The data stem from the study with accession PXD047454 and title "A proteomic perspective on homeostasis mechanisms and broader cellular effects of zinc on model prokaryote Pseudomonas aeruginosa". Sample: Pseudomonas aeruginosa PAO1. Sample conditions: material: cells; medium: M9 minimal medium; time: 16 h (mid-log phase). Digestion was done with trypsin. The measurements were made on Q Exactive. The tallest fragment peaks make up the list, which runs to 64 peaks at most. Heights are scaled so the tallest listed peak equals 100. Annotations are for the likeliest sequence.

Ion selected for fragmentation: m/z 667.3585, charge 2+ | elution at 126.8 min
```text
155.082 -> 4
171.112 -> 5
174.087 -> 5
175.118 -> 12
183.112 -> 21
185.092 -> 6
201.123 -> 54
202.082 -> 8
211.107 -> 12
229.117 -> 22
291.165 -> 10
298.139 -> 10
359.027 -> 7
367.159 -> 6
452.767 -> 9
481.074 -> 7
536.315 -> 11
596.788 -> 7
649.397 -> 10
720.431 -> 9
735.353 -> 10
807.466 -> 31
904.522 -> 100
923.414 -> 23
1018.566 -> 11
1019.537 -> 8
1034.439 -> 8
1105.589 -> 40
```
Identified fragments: 174.087 int SN-CO, 175.118 y1, 185.092 int PS, 201.123 a2, 202.082 int SN, 211.107 b2-H2O, 229.117 b2, 298.139 b3-H2O, 452.767 y8++, 536.315 y4, 649.397 y5, 720.431 y6, 807.466 y7, 904.522 y8, 1018.566 y9, 1105.589 y10
Match: EVSNPSAIFLTR
Certainty: near certain, 99%
Formula: C59H96N16O19
Monoisotopic mass: 1332.7038 Da
Error: -1.0 ppm
Share of listed intensity explained: 75%
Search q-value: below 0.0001
Precursor neutral mass: 1332.702 Da